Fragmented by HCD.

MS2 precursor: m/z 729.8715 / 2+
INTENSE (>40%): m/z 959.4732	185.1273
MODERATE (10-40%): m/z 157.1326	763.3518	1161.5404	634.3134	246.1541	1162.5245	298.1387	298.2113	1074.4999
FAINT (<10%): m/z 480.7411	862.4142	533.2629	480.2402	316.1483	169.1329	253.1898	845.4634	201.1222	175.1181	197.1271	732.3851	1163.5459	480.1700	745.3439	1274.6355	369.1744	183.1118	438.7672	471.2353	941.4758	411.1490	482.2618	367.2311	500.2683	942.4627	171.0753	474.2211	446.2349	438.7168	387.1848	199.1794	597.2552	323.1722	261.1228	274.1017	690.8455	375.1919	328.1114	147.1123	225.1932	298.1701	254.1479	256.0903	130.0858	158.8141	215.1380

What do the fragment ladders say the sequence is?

The neutral mass calculated from the precursor m/z 729.8715 and charge 2+ is 1457.728 Da.

y fragments, read from the C-terminus, starting with one water and one proton (19.018):
y1 175.1181: +156.1003 = R
y2 246.1541: +71.0360 = A
y3 375.1919: +129.0378 = E
y4 446.2349: +71.0430 = A
y5 533.2629: +87.0280 = S
y6 634.3134: +101.0505 = T
y7 763.3518: +129.0384 = E
y8 862.4142: +99.0624 = V
y9 959.4732: +97.0590 = P
y10 1074.4999: +115.0267 = D
y11 1161.5404: +87.0405 = S
Gap between the last y ion and the whole peptide (MH+): 297.20 = a stretch that the mass alone does not identify

From the N-terminus, the b series, with one proton (1.007) as its origin:
b2 185.1273: +184.1200 = possibly A + L/I
b3 298.2113: +113.0840 = L/I
b5 500.2683: +202.0570 = possibly D + S

Reading, N- to C-terminus: {184.1200}LSDPVETSAEAR (unresolved stretches are given as masses). Read L as L or I.

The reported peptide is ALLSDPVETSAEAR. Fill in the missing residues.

- AL: calculated 184.121, observed 184.1200
Peptide mass: 1457.736 Da (calculated).

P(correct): 99%
Ions assigned:
157.1326,a2+
169.1329,internal-PV-CO
175.1181,y1+
183.1118,internal-LS-H2O
185.1273,b2+
197.1271,internal-PV
201.1222,internal-LS
246.1541,y2+
298.1387,internal-LSD-H2O
298.2113,b3+
316.1483,internal-LSD
367.2311,b4-H2O+
375.1919,y3+
446.2349,y4+
471.2353,y9-H2O++
480.2402,y9++
480.7411,y9++ 13C
482.2618,b5-H2O+
500.2683,b5+
533.2629,y5+
634.3134,y6+
745.3439,y7-H2O+
763.3518,y7+
862.4142,y8+
941.4758,y9-H2O+
959.4732,y9+
1074.4999,y10+
1161.5404,y11+